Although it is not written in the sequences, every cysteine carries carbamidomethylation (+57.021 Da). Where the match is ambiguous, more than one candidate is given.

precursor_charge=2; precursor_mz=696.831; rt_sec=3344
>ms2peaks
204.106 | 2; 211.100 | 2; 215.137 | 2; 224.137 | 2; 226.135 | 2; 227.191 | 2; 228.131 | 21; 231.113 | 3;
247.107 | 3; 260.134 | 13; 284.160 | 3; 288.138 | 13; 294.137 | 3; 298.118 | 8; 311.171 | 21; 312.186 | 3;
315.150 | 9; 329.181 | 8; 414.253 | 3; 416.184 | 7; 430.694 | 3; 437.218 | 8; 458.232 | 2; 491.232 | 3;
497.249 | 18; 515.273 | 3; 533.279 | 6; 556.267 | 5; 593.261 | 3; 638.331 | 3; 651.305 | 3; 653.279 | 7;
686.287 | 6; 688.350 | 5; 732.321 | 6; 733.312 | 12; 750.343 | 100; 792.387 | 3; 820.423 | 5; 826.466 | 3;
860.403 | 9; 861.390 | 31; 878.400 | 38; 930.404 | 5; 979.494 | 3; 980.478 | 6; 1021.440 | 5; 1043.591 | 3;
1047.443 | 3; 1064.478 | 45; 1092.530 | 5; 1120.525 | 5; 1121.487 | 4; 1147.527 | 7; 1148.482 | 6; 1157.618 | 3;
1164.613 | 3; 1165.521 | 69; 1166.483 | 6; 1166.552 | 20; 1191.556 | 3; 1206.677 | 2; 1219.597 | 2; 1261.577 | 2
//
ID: NITWQPSEFDR
Reliability: 99%
Molecular formula: C62H89N17O20; Monoisotopic mass: 1391.6470 Da; Explained intensity: 67%; Bonds covered: 6 of 10; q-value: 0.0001; Measured neutral mass: 1391.647 Da
Labelled peaks: [(215.137, "int IT"), (228.131, "b2"), (311.171, "b3-H2O"), (329.181, "b3"), (430.694, "y7-H2O 2+"), (437.218, "y3"), (497.249, "b4-H2O"), (653.279, "y5"), (732.321, "y6-H2O"), (733.312, "y6-NH3"), (750.343, "y6"), (860.403, "y7-H2O"), (861.390, "y7-NH3"), (878.400, "y7"), (1047.443, "y8-NH3"), (1064.478, "y8"), (1147.527, "y9-H2O"), (1148.482, "y9-NH3"), (1165.521, "y9"), (1261.577, "y10-NH3")]

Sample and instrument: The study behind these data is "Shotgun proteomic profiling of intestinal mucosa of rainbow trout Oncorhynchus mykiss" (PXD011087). Sample: Oncorhynchus mykiss. Cleaved with trypsin. The instrument used was TripleTOF 5600.